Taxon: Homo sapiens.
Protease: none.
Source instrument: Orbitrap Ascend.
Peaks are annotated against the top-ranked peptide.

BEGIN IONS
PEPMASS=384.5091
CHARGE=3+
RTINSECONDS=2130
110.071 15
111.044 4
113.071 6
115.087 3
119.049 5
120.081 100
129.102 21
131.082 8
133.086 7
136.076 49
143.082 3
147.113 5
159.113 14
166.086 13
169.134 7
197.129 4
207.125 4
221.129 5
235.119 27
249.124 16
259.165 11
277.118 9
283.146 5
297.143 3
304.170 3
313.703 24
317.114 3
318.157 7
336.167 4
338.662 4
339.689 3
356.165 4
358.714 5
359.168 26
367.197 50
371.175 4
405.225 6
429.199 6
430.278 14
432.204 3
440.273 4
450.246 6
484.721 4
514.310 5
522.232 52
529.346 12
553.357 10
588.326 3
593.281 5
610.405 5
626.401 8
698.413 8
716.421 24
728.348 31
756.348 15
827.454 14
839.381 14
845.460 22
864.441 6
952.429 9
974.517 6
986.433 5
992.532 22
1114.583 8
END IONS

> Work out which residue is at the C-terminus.
Phenylalanine [F].

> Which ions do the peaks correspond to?
m/z 110.071: Imm-H
m/z 120.081: Imm-F
m/z 136.076: Imm-Y
m/z 166.086: y1
m/z 277.118: y2-18
m/z 318.157: PHT-18 internal
m/z 336.167: PHT internal
m/z 359.168: SRD internal
m/z 429.199: b7(2+)
m/z 522.232: b4
m/z 728.348: a6
m/z 756.348: b6
m/z 839.381: b7-18
m/z 986.433: b8

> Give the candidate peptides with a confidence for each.
YSRDPHTEF, 98%

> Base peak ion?
The ion observed at m/z 120.081 is Imm-F. It represents the immonium ion of phenylalanine.

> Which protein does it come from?
Collagen alpha-1(XII) chain (COL12A1, Q99715), residues 484 to 492.

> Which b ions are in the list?
b4, b6, b7 and b8.